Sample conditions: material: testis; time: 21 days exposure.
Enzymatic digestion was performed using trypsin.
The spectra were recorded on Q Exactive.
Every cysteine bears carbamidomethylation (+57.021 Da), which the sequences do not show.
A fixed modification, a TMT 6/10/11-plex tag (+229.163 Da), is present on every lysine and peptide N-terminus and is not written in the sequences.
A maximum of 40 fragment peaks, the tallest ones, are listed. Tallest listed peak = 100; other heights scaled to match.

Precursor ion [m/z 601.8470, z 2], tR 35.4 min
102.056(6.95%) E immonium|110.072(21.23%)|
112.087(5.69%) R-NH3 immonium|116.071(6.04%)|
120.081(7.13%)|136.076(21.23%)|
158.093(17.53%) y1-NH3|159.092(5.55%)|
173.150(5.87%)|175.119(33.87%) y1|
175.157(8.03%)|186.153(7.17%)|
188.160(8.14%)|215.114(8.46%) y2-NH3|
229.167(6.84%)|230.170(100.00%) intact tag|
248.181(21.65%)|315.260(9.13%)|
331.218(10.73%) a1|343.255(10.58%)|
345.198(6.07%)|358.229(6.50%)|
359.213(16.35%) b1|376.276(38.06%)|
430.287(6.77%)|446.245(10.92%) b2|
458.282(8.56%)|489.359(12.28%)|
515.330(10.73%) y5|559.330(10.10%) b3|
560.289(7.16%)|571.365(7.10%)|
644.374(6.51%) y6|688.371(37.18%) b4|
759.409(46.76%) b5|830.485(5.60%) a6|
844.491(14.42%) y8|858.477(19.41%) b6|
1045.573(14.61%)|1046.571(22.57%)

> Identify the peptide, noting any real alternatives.
ESLEAVIGR, confident, 99%

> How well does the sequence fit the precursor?
The calculated value is m/z 601.8507, and the resulting error is -6.2 ppm.

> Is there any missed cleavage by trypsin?
It has none.